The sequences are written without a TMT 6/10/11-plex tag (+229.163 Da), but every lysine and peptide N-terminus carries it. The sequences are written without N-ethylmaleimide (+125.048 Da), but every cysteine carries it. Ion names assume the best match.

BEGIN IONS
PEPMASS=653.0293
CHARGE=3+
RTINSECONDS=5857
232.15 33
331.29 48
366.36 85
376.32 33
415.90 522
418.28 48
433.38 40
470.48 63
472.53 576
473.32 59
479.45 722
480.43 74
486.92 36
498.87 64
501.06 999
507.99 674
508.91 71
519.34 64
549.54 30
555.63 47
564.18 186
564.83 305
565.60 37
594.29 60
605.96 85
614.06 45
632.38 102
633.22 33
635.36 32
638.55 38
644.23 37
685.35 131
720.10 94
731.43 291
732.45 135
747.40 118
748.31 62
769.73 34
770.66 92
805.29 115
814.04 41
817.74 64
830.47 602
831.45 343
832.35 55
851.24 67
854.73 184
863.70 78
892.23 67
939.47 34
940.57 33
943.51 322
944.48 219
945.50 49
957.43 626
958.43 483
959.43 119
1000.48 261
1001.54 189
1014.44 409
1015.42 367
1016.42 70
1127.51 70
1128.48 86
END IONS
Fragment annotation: 232.15 [y2 +GR]; 331.29 [y3 +V]; 418.28 [y4 +S]; 519.34 [y5 +T]; 747.40 [y6 +C]; 957.43 [y8 +PL]; 479.45 [y8++]; 1014.44 [y9 +G]; 507.99 [y9++]; 1127.51 [y10 +I]; 564.18 [y10++]; 632.38 [b4]; 731.43 [b5 +V]; 366.36 [b5++]; 830.47 [b6 +V]; 943.51 [b7 +I]; 1000.48 [b8 +G]; 501.06 [b8++]; 605.96 [b10++ +PL]; 720.10 [b11++ +C]; 770.66 [b12++ +T]; 814.04 [b13++ +S]; 854.73 [b14-H2O++]; 415.90 [b6++ or b2]; 805.29 [b13-H2O++ or b13-NH3++]; 633.22 [b4 13C]; 732.45 [b5 13C]; 748.31 [y6 13C]; 831.45 [b6 13C]; 944.48 [b7 13C]; 958.43 [y8 13C]; 1001.54 [b8 13C]
Leading candidate: SVTDVVIGPLCTSVGR
Confidence: firm
Molecular formula: C82[13C]4H146N21[15N]O27S | Intensity explained: 74% | Protein match: Caveolin-2 (Cav2, Q9WVC3) | Position in protein: 135-150 | Taxon: Mus musculus

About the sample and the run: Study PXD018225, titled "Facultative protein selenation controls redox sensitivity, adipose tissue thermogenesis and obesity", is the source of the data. The sample comes from Mus musculus. The proteins had been digested by trypsin. Instrument used: LTQ Orbitrap Velos. Fragmentation used: CID. Low-resolution MS/MS; allow 0.5 m/z on fragment masses.